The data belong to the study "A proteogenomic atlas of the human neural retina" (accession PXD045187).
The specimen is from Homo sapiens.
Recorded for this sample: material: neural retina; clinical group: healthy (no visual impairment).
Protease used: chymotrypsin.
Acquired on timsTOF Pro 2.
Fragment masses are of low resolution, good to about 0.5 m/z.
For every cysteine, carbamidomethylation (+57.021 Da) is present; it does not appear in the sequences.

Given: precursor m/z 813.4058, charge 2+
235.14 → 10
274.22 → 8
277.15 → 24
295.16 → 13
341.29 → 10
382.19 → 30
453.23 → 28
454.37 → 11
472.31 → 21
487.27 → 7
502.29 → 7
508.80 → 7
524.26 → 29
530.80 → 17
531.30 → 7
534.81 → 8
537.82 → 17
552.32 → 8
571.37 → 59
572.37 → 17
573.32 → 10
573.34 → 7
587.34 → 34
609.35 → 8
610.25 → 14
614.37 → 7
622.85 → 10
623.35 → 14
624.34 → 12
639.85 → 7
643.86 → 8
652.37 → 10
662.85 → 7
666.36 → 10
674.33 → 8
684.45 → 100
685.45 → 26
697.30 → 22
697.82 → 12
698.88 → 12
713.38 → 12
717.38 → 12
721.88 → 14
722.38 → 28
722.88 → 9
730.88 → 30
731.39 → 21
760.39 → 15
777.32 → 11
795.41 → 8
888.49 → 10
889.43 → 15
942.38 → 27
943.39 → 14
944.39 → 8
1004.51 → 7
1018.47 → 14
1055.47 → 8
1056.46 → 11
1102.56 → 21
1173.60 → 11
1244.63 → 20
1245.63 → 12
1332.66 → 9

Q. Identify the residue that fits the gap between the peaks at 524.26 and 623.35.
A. The gap is 99.09, which matches valine (V), residue mass 99.07.

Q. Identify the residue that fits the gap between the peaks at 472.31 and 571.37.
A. The spacing of 99.06 matches valine (V), whose residue mass is 99.07.

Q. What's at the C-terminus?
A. Phenylalanine, F.

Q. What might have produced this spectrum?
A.
* TEKIVIGM(ox)DVAASEF | 99%

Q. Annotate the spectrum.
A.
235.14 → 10 [?]
274.22 → 8 [?]
277.15 → 24 [y2-H2O]
295.16 → 13 [y2]
341.29 → 10 [b3-H2O]
382.19 → 30 [y3]
453.23 → 28 [y4]
454.37 → 11 [?]
472.31 → 21 [b4]
487.27 → 7 [?]
502.29 → 7 [b9^2]
508.80 → 7 [?]
524.26 → 29 [y5]
530.80 → 17 [?]
531.30 → 7 [?]
534.81 → 8 [?]
537.82 → 17 [?]
552.32 → 8 [?]
571.37 → 59 [b5]
572.37 → 17 [b5 M+1]
573.32 → 10 [?]
573.34 → 7 [?]
587.34 → 34 [b11^2]
609.35 → 8 [?]
610.25 → 14 [?]
614.37 → 7 [?]
622.85 → 10 [b12^2]
623.35 → 14 [y6]
624.34 → 12 [?]
639.85 → 7 [?]
643.86 → 8 [?]
652.37 → 10 [?]
662.85 → 7 [?]
666.36 → 10 [b6-H2O or b13^2]
674.33 → 8 [?]
684.45 → 100 [b6]
685.45 → 26 [b6 M+1]
697.30 → 22 [?]
697.82 → 12 [?]
698.88 → 12 [?]
713.38 → 12 [?]
717.38 → 12 [?]
721.88 → 14 [?]
722.38 → 28 [?]
722.88 → 9 [?]
730.88 → 30 [b14^2]
731.39 → 21 [?]
760.39 → 15 [?]
777.32 → 11 [?]
795.41 → 8 [?]
888.49 → 10 [b8]
889.43 → 15 [?]
942.38 → 27 [y9]
943.39 → 14 [y9 M+1]
944.39 → 8 [?]
1004.51 → 7 [?]
1018.47 → 14 [?]
1055.47 → 8 [y10]
1056.46 → 11 [?]
1102.56 → 21 [b10]
1173.60 → 11 [b11]
1244.63 → 20 [b12]
1245.63 → 12 [b12 M+1]
1332.66 → 9 [?]

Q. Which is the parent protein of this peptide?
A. Gamma-enolase (ENO2, P09104), residues 237 to 251.

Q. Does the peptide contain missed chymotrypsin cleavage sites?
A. Count: 0.

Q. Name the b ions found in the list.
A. b4, b5, b6, b8, b9, b10, b11, b12 and b14.

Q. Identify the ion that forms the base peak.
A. Assignment for m/z 684.45: b6, i.e. the first 6 residues (TEKIVI), charge 1+.